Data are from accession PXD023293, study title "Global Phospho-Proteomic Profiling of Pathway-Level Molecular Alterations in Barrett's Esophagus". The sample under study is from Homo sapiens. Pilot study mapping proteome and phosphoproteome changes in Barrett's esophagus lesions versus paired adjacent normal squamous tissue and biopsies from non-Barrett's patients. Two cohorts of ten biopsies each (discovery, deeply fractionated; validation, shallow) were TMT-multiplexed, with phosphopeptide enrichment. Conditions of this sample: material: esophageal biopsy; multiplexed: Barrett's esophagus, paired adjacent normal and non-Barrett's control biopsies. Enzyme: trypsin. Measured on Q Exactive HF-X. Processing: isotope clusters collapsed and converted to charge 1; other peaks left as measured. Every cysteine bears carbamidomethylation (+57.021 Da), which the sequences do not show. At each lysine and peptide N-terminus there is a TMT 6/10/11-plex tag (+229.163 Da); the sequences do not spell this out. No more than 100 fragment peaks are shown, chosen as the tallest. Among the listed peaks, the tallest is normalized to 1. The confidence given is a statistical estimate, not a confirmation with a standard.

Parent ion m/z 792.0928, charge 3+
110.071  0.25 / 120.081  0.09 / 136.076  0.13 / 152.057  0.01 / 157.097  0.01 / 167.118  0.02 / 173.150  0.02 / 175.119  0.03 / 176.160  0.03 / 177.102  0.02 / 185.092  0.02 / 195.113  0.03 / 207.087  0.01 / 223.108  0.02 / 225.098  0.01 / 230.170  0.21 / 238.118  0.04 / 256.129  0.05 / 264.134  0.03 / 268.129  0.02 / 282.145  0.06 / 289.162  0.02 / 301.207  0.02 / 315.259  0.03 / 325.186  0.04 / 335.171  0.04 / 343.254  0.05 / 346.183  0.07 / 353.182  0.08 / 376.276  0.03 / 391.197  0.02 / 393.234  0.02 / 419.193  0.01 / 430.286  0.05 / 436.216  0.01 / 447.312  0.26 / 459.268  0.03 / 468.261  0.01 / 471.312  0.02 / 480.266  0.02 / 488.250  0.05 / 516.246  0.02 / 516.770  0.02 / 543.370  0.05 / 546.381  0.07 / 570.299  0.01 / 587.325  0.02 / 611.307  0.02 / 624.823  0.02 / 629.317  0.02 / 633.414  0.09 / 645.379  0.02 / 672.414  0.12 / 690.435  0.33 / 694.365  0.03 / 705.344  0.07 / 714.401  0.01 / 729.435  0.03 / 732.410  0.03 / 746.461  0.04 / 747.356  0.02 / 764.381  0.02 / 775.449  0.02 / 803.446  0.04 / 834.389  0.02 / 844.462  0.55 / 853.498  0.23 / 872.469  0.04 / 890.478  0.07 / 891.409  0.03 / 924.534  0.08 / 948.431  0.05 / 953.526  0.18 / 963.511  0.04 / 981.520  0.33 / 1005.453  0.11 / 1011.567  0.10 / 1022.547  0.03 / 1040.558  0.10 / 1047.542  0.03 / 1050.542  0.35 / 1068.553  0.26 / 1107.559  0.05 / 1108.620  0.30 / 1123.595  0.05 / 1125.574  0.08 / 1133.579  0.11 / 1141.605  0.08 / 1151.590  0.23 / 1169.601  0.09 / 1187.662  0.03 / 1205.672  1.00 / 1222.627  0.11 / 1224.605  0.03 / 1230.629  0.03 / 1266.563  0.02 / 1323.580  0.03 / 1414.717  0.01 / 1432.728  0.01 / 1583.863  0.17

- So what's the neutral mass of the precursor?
  Mass (neutral) 2373.257 Da, computed as (m/z − 1.00728) × 3.

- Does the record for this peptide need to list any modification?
  The answer is no.

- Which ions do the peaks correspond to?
  y10 1205.672, b6 844.462, b8-H2O 1050.542, b7 981.520, y5 690.435, y9 1108.620, y2 447.312, b8 1068.553, immonium H 110.071, b9-H2O 1151.590, y6 853.498, cleaved tag 230.170, a7 953.526, immonium Y 136.076, b4 672.414, y8 1011.567, a8 1040.558, y4 633.414, b9 1169.601, a9 1141.605, y7 924.534, int(PPSA) 353.182, y3 546.381, int(PPS) 282.145, b3 543.370, b1 343.254, b2 430.286, int(PSA) 256.129, int(PSA-H2O) 238.118, b7-H2O 963.511, y10-H2O 1187.662, a1 315.259, b5 729.435, int(PPS-H2O) 264.134, int(PP) 195.113, b10-H2O++ 624.823, int(PPSAY) 516.246, int(PP-CO) 167.118, int(PS) 185.092, y16+++ 611.307, int(HS-H2O) 207.087, int(HS) 225.098, b12-H2O 1432.728, int(PS-CO) 157.097, int(PSAY) 419.193

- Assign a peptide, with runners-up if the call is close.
  - LSLEGDHSTPPSAYGSVKA (confident)